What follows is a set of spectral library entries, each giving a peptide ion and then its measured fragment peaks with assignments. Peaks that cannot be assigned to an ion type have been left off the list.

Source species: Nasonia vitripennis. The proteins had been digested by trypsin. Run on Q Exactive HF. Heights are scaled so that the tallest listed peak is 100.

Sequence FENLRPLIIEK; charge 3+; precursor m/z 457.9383
102.055=7 immonium E
120.081=100 immonium F
129.102=25 y(1)-H2O
130.086=13 y(1)-NH3
147.112=24 y(1)
249.123=20 a(2)
258.144=9 y(2)-H2O
276.155=8 y(2)
277.117=7 b(2)
384.233=3 int. NLR
389.239=6 y(3)
548.346=17 y(9)^2
603.865=4 y(10)-H2O^2
612.868=14 y(10)^2
Conf.: 99%

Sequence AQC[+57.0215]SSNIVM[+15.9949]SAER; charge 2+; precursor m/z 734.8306
133.043=19 immonium C(cam)
175.118=66 y(1)
183.076=46 b(2)-NH3
200.103=100 b(2)
449.145=14 int. C[+57.0215]SSN
609.264=45 y(5)
644.338=24 y(6)-CH4SO
708.333=94 y(6)
935.463=24 y(8)
1022.495=40 y(9)
1045.525=22 y(10)-CH4SO
1205.551=54 y(11)-CH4SO
1269.551=87 y(11)
Conf.: 99%

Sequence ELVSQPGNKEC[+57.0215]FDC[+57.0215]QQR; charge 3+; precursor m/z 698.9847
175.119=15 y(1)
215.139=46 a(2)
216.097=12 int. SQ
243.134=33 b(2)
397.215=5 int. PGNK
591.261=13 y(4)
706.293=11 y(5)
761.313=15 y(12)-NH3^2
769.826=100 y(12)^2
825.346=12 y(13)-NH3^2
825.843=14 y(13)-NH3^2 M+1
877.373=18 y(14)^2
926.904=21 y(15)^2
1013.386=6 y(7)
1142.433=14 y(8)
Conf.: 99%

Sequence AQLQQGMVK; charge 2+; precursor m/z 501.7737
72.081=11 immonium V
84.045=10 immonium Q-NH3
84.081=83 immonium K-NH3
86.097=42 immonium L/I
101.071=10 immonium Q
129.102=100 y(1)-H2O
130.086=13 y(1)-NH3
147.113=28 y(1)
183.076=43 b(2)-NH3
200.103=78 b(2)
434.243=13 y(4)
545.274=8 y(5)-NH3
562.302=17 y(5)
673.336=16 y(6)-NH3
690.362=17 y(6)
803.443=50 y(7)
Conf.: 99%

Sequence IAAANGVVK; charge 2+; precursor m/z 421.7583
72.081=26 immonium V
84.081=15 immonium K-NH3
86.097=100 immonium L/I
115.087=3 int. AA-CO
129.102=16 y(1)-H2O
130.086=3 y(1)-NH3
143.081=3 int. AA
147.113=6 y(1)
157.133=36 a(2)
171.149=9 int. VV-CO
185.128=27 b(2)
199.143=3 int. VV
246.181=7 y(2)
256.165=2 b(3)
314.145=4 int. AANG
402.271=3 y(4)
587.352=6 y(6)
658.388=18 y(7)
729.425=8 y(8)
Conf.: 99%